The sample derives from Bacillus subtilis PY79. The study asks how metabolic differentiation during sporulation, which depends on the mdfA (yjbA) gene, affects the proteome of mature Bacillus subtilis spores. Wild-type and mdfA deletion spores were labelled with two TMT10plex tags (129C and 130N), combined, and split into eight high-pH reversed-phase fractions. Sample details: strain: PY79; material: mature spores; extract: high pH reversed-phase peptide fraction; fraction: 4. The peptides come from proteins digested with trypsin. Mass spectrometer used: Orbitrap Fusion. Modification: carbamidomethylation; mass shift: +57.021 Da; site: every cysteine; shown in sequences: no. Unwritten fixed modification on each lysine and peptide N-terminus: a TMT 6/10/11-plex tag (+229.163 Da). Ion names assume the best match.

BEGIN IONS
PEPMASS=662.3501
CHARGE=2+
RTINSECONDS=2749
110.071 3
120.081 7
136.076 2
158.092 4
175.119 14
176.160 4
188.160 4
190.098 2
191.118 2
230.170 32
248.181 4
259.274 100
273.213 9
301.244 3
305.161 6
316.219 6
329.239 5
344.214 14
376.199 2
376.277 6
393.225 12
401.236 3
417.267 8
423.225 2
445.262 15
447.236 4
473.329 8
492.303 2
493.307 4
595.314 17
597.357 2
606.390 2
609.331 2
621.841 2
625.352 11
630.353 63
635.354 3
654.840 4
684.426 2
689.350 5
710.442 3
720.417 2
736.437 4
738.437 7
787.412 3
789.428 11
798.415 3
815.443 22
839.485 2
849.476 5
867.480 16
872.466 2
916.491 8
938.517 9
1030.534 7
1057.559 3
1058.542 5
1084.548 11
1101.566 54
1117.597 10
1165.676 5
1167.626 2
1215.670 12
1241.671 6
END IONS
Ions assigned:
120.081  Imm-F
158.092  y1-NH3
175.119  y1
230.170  tag ion
305.161  y2-NH3
316.219  a1
344.214  b1
376.199  y3-NH3
393.225  y3
417.267  a2
445.262  b2
625.352  b4-CH4SO
630.353  prec-CH4SO 2+
635.354  y5
689.350  b4
738.437  b5-CH4SO
815.443  y7-CH4SO
867.480  b6-CH4SO
916.491  y8-CH4SO
938.517  b7-CH4SO
Best hit: NTPM[Oxidation]LEAFR (confident, 99%)
Monoisotopic mass: 1322.6856 Da
Precursor mass error: +0.1 ppm
Bond coverage: 5 of 8
Organism: Bacillus subtilis
Measured neutral mass: 1322.686 Da